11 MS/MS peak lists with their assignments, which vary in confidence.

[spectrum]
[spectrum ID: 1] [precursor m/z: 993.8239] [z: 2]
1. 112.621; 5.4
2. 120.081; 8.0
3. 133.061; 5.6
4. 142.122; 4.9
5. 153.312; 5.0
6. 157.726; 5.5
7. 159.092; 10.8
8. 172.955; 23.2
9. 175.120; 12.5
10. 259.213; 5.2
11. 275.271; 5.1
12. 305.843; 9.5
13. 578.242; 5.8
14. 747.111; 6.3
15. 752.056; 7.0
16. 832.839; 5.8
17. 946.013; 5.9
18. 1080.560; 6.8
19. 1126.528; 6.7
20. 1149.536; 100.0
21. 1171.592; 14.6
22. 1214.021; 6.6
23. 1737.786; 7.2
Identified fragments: nothing assigned
Matches: not identified

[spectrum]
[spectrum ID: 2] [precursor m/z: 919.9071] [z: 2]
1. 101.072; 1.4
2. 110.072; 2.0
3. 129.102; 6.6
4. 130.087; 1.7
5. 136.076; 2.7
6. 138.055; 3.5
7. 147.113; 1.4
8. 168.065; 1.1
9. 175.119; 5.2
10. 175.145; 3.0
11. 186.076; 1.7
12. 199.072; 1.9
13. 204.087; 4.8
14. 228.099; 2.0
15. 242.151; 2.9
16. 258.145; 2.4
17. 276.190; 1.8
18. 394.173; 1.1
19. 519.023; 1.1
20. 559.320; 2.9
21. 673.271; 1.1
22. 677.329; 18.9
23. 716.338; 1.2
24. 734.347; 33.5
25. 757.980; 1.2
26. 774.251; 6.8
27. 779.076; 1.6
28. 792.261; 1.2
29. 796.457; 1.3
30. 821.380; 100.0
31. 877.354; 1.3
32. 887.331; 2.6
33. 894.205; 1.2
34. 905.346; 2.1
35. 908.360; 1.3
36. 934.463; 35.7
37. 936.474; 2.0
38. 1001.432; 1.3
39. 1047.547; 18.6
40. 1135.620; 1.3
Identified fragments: nothing assigned
Matches: no peptide assigned

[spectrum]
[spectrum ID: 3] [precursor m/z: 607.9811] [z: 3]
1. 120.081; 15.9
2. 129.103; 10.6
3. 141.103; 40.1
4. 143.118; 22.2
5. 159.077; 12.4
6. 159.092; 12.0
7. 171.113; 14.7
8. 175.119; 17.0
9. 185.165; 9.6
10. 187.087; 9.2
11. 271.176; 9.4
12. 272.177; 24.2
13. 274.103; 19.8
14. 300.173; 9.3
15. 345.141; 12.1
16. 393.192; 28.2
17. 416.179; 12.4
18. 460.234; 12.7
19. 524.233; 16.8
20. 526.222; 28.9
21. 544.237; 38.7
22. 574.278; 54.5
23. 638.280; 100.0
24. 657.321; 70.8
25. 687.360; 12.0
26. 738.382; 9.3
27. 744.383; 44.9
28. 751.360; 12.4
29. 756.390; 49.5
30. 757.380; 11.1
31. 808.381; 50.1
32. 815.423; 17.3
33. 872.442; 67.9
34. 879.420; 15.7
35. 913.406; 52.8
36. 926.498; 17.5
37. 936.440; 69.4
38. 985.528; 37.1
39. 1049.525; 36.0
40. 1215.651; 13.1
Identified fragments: 756.39: y8+, 815.42: y17-H2O++, 120.08: immonium F, 171.11: y3++, 129.10: y1-H2O+, 738.38: y15++
Matches:
1. SSATFGTLISTEGSAAPPK - speculative
2. LTDEEIVTLQDSFRR - speculative
More than one peptide fits the precursor and some of the fragments.

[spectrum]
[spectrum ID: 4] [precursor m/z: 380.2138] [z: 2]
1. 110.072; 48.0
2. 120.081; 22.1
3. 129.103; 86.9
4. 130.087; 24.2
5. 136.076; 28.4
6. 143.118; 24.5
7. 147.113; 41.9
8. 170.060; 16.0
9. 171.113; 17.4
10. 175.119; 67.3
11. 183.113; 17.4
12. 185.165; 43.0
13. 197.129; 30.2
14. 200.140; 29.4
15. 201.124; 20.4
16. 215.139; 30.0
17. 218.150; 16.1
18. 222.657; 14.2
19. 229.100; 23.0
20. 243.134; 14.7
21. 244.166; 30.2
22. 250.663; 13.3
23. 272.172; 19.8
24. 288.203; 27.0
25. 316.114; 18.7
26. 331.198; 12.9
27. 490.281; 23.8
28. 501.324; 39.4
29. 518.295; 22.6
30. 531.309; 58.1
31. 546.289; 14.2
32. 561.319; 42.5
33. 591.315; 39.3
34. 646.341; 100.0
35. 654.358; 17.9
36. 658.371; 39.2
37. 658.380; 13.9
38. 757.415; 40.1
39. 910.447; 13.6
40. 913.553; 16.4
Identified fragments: 175.12: y1+, 561.32: y5+, 658.37: y6+, 288.20: y2+, 490.28: y4+, 171.11: a2+
Matches:
1. TPAAMIR - good
Chemical formula: C32H58N10O9S | Theoretical neutral mass: 758.4109 Da | From protein: Dynein heavy chain, putative (Tb08.28L1.260, Q57YY8) | Position in protein: 3343-3349 | Taxon: Trypanosoma brucei

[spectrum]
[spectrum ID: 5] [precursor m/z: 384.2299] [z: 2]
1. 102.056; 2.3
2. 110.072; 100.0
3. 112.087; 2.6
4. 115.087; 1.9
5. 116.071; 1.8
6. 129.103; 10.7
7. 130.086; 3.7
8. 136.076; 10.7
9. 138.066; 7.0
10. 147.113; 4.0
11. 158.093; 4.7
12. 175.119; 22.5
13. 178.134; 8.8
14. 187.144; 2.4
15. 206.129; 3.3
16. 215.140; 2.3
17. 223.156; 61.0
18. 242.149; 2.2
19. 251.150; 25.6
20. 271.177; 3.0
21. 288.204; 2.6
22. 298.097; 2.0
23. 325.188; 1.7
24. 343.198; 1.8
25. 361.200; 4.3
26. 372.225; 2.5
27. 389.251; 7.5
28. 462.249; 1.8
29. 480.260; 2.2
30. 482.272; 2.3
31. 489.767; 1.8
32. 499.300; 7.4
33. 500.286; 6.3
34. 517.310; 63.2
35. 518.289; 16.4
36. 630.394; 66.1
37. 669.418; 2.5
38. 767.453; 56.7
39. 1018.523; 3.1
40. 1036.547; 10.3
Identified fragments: 110.07: immonium H, 630.39: y6+, 517.31: y5+, 223.16: a2+, 767.45: prec+, 251.15: b2+, 175.12: y1+, 499.30: y5-H2O+, 500.29: y5-NH3+, 158.09: y1-NH3+, 112.09: immonium R-NH3, 343.20: VGSV internal
Matches:
1. HLVGSVR - tentative

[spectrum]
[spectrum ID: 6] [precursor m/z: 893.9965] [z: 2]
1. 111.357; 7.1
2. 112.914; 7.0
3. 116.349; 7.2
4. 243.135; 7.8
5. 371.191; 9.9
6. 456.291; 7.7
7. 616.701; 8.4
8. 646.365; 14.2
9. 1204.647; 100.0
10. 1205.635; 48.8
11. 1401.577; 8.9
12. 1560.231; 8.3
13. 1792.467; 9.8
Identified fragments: 1204.65: y10+, 646.37: y5+, 243.14: b2+
Matches:
1. ELLGAVPFSQVPNLFR - tentative

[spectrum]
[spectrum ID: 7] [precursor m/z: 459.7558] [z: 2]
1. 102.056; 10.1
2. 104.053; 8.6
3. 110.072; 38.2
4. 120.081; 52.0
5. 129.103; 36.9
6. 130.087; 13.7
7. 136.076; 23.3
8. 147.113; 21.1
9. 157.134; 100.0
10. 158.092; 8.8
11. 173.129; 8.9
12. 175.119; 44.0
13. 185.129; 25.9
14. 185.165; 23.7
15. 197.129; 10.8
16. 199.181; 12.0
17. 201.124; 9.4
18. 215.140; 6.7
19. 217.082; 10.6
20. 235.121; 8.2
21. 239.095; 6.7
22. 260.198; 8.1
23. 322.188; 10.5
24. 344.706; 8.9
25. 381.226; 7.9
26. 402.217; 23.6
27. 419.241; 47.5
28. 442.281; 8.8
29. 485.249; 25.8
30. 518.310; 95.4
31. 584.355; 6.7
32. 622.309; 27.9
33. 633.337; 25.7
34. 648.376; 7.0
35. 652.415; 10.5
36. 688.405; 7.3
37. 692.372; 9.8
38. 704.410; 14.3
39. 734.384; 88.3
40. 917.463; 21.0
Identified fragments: 157.13: a2+, 518.31: y4+, 734.38: y6+, 120.08: immonium F, 419.24: y3+, 175.12: y1+, 185.13: b2+, 633.34: y5+, 402.22: y3-NH3+, 197.13: VP internal, 217.08: TD internal, 322.19: y2+, 158.09: y1-NH3+, 215.14: IT internal
Matches:
1. AITDVPFR - firm
Chemical formula: C42H67N11O12 | Theoretical neutral mass: 917.4971 Da | From protein: CBS domain-containing protein (Tb10.70.3670, Q38BM9) | Position in protein: 348-355 | Taxon: Trypanosoma brucei

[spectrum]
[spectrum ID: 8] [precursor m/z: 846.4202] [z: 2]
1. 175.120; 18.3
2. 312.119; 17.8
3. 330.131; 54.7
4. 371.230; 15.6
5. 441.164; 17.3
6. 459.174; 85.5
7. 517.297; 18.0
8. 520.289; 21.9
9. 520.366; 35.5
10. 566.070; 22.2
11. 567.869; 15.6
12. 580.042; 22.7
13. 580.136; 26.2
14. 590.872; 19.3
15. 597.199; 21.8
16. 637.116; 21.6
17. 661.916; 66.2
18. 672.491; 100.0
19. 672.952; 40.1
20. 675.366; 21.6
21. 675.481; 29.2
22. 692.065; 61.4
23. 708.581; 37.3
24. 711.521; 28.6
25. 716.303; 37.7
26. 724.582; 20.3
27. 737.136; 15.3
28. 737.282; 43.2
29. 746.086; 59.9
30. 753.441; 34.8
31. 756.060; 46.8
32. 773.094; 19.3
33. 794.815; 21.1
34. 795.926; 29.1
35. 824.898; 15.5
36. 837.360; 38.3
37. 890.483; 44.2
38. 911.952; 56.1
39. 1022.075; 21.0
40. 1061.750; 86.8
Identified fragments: nothing assigned
Matches: unidentified

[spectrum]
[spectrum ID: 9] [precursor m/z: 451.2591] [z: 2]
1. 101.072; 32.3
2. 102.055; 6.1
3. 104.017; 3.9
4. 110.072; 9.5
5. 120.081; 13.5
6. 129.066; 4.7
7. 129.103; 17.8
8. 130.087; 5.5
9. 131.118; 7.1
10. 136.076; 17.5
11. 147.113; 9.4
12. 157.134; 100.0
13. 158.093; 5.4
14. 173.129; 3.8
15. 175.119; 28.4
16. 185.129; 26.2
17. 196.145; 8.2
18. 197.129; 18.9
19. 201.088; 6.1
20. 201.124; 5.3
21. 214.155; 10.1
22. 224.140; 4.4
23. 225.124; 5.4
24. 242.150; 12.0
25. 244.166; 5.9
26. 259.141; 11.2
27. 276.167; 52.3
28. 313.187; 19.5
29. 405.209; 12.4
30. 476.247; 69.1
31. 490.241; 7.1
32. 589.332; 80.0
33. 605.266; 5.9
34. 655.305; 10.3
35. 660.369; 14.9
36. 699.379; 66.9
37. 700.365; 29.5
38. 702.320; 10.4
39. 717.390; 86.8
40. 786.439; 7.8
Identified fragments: 157.13: a2+, 717.39: y6+, 589.33: y5+, 476.25: y4+, 699.38: y6-H2O+, 276.17: y2+, 101.07: immonium Q, 700.37: y6-NH3+, 175.12: y1+, 185.13: b2+, 313.19: b3+, 405.21: y3+, 242.15: IQ internal, 259.14: y2-NH3+, 214.16: IQ-CO internal, 102.06: immonium E, 201.09: AE internal, 158.09: y1-NH3+
Matches:
1. AIQIAETR - good
Chemical formula: C38H68N12O13 | Theoretical neutral mass: 900.5029 Da | From protein: Uncharacterized protein (Tb09.211.0290, Q38ED2) | Position in protein: 145-152 | Taxon: Trypanosoma brucei

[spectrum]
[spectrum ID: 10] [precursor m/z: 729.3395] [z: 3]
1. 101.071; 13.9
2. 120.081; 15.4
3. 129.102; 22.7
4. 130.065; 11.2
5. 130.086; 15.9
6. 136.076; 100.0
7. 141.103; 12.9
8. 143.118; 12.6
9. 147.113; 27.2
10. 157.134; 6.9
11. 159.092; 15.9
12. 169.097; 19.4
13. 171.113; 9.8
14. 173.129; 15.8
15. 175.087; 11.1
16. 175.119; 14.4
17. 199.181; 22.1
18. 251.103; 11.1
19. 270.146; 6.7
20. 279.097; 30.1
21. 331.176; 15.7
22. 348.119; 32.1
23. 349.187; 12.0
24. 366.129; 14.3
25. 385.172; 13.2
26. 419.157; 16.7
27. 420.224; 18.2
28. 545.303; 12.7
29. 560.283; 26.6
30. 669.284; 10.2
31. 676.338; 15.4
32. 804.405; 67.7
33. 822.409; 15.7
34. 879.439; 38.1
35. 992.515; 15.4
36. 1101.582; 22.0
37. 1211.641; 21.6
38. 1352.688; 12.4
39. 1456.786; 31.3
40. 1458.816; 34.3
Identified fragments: nothing assigned
Matches: unassigned

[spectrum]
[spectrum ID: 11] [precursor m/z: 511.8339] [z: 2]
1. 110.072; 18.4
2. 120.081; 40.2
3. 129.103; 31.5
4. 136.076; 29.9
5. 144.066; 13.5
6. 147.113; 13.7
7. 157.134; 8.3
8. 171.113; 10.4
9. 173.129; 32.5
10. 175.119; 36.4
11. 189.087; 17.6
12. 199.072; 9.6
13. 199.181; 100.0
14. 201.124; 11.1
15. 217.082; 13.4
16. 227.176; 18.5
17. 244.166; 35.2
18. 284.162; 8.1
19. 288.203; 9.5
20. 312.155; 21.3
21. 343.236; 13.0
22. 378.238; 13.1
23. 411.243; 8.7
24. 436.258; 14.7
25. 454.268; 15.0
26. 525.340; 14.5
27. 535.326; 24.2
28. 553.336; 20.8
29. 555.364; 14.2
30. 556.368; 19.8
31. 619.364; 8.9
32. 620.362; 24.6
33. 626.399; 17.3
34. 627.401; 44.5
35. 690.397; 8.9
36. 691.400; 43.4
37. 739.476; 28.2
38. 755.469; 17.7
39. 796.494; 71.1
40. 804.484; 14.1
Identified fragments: nothing assigned
Matches: not identified

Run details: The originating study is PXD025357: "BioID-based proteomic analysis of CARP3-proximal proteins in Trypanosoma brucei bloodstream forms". The sample comes from Trypanosoma brucei. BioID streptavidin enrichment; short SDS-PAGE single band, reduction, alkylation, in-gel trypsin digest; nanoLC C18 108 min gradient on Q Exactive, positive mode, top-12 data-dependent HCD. The protease used was trypsin. Recorded on Q Exactive. These are deconvoluted peaks, so an ion of higher charge, the precursor included, can appear at its 1+ m/z.